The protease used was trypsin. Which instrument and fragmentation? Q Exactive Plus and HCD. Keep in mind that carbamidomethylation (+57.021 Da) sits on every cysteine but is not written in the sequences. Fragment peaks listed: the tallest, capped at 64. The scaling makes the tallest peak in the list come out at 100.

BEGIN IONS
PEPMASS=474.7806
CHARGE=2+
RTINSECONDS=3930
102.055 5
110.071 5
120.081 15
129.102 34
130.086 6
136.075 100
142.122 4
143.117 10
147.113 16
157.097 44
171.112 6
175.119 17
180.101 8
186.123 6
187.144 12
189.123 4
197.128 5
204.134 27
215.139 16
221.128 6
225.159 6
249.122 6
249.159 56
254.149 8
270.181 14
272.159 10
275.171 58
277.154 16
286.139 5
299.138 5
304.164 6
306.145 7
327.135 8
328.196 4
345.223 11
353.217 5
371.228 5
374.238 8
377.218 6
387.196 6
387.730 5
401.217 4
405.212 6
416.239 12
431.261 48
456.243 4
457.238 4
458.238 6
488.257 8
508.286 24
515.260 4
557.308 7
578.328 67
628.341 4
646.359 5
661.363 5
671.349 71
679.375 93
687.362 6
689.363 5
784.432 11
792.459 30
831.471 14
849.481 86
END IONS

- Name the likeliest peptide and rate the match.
  VGLTFGVAGK (0.99)

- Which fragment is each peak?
  120.081 [imm. F], 129.102 [a2], 130.086 [y1-NH3], 143.117 [internal-GL-CO], 147.113 [y1], 157.097 [b2], 171.112 [internal-GL], 186.123 [y2-H2O], 187.144 [internal-LT-CO], 197.128 [internal-LT-H2O], 204.134 [y2], 215.139 [internal-LT], 221.128 [internal-TF-CO], 249.122 [internal-TF], 254.149 [internal-GLT-H2O], 270.181 [b3], 272.159 [internal-GLT], 275.171 [y3], 304.164 [internal-FGV], 306.145 [internal-TFG], 353.217 [b4-H2O], 371.228 [b4], 374.238 [y4], 387.730 [y8-H2O²⁺], 405.212 [internal-TFGV], 416.239 [y9-H2O²⁺], 431.261 [y5], 557.308 [b6-H2O], 578.328 [y6], 661.363 [y7-H2O], 679.375 [y7], 784.432 [b9-H2O], 792.459 [y8], 831.471 [y9-H2O], 849.481 [y9]